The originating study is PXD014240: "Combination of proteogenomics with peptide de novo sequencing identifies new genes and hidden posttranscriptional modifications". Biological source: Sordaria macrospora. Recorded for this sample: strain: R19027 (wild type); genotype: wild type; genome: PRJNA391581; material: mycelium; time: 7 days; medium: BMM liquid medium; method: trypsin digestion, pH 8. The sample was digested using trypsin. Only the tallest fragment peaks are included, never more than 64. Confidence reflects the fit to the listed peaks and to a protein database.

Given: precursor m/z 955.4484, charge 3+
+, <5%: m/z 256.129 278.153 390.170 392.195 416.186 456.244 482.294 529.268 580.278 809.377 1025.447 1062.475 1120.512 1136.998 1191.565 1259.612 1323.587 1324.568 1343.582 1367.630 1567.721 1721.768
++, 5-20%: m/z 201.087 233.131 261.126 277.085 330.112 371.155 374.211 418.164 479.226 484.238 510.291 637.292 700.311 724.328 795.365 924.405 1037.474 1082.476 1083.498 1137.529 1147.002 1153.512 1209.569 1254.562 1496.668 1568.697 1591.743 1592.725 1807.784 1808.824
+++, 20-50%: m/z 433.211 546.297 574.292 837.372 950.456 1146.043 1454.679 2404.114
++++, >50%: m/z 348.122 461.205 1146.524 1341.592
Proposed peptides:
1. AEM(ox)IIPASDISEHISTAGTEASGTSNMK, probability 99%
Modified residues: oxidation on M3
Chemical formula: C117H194N32O47S2
Calculated monoisotopic mass: 2863.3216 Da
Cleavages seen: 19 of 27
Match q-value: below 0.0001
From protein: Alpha-1,4 glucan phosphorylase (SMACR_09126, A0A8S8ZGG3)
Measured neutral mass: 2863.323 Da
Assigned peaks:
278.153  y2
392.195  y3
479.226  y4
580.278  y5
637.292  y6
724.328  y7
795.365  y8
924.405  y9
1025.447  y10
1082.476  y11
1153.512  y12
1254.562  y13
1341.592  y14
1454.679  y15
1591.743  y16
2404.114  y24
201.087  b2
348.122  b3
461.205  b4
574.292  b5
261.126  y2-NH3
1323.587  y14-H2O
1324.568  y14-NH3
330.112  b3-H2O
510.291  b5-CH4SO
433.211  a4
546.297  a5
256.129  internal PAS
277.085  internal EM(ox)
371.155  internal PASD
374.211  internal M(ox)II
390.170  internal EM(ox)I
484.238  internal PASDI